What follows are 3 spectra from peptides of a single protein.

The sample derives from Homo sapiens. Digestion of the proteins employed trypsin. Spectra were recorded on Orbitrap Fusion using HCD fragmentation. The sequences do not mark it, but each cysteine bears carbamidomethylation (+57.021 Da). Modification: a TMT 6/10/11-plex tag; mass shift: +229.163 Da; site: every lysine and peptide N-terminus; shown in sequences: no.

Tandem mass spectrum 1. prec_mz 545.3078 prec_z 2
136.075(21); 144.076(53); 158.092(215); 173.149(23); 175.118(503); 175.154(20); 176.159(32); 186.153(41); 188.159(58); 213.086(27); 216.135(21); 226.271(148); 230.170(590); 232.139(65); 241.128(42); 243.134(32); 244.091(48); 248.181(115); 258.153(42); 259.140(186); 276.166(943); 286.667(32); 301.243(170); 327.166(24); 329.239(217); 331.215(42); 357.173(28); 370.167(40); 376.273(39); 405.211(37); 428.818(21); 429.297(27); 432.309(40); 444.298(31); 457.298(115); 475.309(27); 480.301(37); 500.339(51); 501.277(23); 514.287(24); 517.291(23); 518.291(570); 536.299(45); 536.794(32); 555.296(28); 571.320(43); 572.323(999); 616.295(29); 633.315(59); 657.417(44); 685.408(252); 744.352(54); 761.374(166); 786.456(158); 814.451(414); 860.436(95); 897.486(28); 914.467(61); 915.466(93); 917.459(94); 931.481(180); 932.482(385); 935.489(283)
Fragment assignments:
y1-NH3	158.092
y1	175.118
tag ion	230.170
internal-LE	243.134
internal-QD	244.091
y2-H2O	258.153
y2-NH3	259.140
y2	276.166
a1	301.243
b1	329.239
y3	405.211
a2	429.297
b2	457.298
y4	518.291
precursor-H2O^2	536.299
precursor-NH3^2	536.794
b3-NH3	555.296
b3	572.323
y5-NH3	616.295
y5	633.315
b4	685.408
y6-NH3	744.352
y6	761.374
a5	786.456
b5	814.451
b6-H2O	897.486
Possible sequences: {"VQDLETR": "near certain, 99%"}

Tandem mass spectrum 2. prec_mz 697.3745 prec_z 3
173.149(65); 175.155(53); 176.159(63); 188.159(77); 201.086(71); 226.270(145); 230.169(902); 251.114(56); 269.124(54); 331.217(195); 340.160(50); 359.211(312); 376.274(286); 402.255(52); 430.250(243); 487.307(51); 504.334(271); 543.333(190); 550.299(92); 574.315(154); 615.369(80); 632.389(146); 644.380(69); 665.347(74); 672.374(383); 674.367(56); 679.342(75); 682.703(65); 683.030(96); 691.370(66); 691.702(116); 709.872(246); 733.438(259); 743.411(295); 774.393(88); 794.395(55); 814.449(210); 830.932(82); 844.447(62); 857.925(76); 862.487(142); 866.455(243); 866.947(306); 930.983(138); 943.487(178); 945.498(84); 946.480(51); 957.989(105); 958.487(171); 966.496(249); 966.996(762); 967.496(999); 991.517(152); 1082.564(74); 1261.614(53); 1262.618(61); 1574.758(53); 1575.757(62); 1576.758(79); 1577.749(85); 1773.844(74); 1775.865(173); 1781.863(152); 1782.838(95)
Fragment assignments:
internal-EA	201.086
tag ion	230.169
a1	331.217
b1	359.211
y1	376.274
a2	402.255
b2	430.250
y2-NH3	487.307
y2	504.334
b3	543.333
b8^2	550.299
y7^2	574.315
y3-NH3	615.369
y3	632.389
a4	644.380
y9-H2O^2	665.347
b4	672.374
b10^2	679.342
precursor-H2O^3	691.370
precursor-NH3^3	691.702
y10^2	709.872
y4	733.438
b5	743.411
y11^2	774.393
b6	814.449
y12^2	830.932
b13^2	857.925
y5	862.487
y13^2	866.455
b7	943.487
y6	991.517
b8-NH3	1082.564
Possible sequences: {"EALEAAEREETQQK": "near certain, 99%"}

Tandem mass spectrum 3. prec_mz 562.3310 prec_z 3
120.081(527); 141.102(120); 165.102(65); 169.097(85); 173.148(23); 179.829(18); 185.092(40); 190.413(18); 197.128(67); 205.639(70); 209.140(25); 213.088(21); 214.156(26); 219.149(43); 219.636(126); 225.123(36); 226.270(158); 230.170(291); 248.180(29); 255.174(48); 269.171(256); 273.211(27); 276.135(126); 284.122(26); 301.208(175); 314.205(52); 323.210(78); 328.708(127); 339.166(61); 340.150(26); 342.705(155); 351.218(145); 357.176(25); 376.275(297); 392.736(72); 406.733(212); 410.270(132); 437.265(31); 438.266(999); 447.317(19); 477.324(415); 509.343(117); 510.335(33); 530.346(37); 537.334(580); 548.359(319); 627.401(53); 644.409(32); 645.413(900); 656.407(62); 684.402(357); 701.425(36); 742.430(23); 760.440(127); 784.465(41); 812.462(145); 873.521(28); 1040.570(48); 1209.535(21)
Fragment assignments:
imm F	120.081
internal-PA-CO	141.102
internal-PA	169.097
internal-DP-CO	185.092
internal-DP	213.088
b2^2	219.636
tag ion	230.170
b3^2	269.171
a1	273.211
internal-FQ	276.135
internal-DPA	284.122
b1	301.208
y4-H2O^2	314.205
y4^2	323.210
b4^2	342.705
internal-QID	357.176
y1	376.275
b5^2	406.733
a2	410.270
y6^2	437.265
b2	438.266
y2	477.324
a3	509.343
y3-H2O	530.346
b3	537.334
y3	548.359
y4-H2O	627.401
y4	645.413
a4	656.407
b4	684.402
y5-H2O	742.430
y5	760.440
a5	784.465
b5	812.462
y6	873.521
b7	1040.570
Possible sequences: {"AHVFQIDPATK": "near certain, 99%"}

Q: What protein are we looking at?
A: Homer protein homolog 3 (HOMER3, Q9NSC5).

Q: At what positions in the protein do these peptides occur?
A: AHVFQIDPATK (14-24), EALEAAEREETQQK (283-296), VQDLETR (297-303).

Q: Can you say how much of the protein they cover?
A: 32 of 361 residues; coverage 9%.